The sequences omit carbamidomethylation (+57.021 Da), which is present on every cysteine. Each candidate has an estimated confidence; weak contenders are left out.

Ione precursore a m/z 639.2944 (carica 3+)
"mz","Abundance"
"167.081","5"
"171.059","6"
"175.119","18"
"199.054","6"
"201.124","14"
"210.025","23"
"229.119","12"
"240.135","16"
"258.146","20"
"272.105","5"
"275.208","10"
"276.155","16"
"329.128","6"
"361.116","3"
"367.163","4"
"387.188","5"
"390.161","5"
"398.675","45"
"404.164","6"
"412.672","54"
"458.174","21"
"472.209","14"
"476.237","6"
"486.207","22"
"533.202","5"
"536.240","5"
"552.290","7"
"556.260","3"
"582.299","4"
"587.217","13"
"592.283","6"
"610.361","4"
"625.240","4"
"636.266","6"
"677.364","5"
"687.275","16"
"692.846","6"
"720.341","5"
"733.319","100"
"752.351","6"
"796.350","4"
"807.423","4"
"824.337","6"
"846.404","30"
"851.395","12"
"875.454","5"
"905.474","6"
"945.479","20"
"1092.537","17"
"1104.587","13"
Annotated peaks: 276.155 [y2 +EK], 476.237 [y4 +AE], 636.266 [y5 +C], 733.319 [y6 +P], 367.163 [y6^2], 846.404 [y7 +L], 945.479 [y8 +V], 1092.537 [y9 +F], 404.164 [b3 +CKD], 533.202 [b4 +E], 687.275 [b6 +PG], 824.337 [b7 +H], 412.672 [b7^2], 486.207 [b8^2 +F], 592.283 [b10^2 +VL], 258.146 [y2-H2O], 387.188 [y3-H2O], 272.105 [b2-NH3], 329.128 [int(PCA)], 361.116 [int(CAE)], 458.174 [int(PCAE)], 587.217 [int(PCAEE)]
ID: CKDEPGHFVLPCAEEK (0.99)
Modified residues: only the fixed ones | Formula: C82H126N22O27S2 | Monoisotopic mass: 1914.8604 Da | Cleavages seen: 10 of 15 | From protein: Albumin 2 (alb2, Q03156) | Location: 460-475 | Specificity: one end was not made by the enzyme

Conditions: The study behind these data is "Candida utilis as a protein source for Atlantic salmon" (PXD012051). Derived from Salmo salar. Recorded for this sample: material: blood plasma. Proteins were cut into peptides with trypsin. Recorded on Q Exactive.